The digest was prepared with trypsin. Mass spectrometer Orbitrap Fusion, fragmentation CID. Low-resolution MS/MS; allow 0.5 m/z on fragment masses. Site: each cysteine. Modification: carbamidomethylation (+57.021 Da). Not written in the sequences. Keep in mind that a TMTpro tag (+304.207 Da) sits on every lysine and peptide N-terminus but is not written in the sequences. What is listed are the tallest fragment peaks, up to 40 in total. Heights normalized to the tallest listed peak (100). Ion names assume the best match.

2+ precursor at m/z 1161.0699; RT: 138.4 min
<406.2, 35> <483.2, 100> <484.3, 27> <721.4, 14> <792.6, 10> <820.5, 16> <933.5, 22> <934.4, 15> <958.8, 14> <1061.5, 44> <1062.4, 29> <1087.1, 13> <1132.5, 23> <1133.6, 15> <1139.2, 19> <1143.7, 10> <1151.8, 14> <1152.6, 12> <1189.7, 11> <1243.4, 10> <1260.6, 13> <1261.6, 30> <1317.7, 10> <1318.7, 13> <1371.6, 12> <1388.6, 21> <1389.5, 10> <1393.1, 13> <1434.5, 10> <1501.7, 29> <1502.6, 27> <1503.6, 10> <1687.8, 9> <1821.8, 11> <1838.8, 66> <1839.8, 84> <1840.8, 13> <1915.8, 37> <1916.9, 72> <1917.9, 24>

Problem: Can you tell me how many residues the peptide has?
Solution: The peptide is 20 residues long.

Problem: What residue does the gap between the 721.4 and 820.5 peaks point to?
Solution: Measured gap 99.1 versus residue mass 99.1: a match to valine (V).

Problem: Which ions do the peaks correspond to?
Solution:
  406.2 b1
  483.2 y5
  484.3 y5 isotope
  721.4 b4
  820.5 b5
  933.5 b6
  934.4 b6 isotope
  1061.5 y11
  1062.4 y11 isotope
  1132.5 y12
  1133.6 y12 isotope
  1151.8 p-H2O^2+
  1189.7 b8
  1243.4 y13-NH3
  1260.6 y13 or b9
  1317.7 b10
  1371.6 y14-NH3
  1388.6 y14
  1389.5 y14 isotope
  1501.7 y15
  1502.6 y15 isotope
  1687.8 y17
  1821.8 b15-NH3
  1838.8 b15
  1839.8 b15 isotope
  1915.8 y19

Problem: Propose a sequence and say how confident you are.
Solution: TPMSVLQQAGGSMMDGPGPR
ID confidence: 99%

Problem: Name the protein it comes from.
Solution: Serine/arginine repetitive matrix protein 2 (SRRM2, Q9UQ35), residues 2144 to 2163.

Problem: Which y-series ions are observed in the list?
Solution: y5, y11, y12, y14, y15, y17 and y19.

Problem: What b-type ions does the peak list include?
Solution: b1, b4, b5, b6, b8, b10 and b15.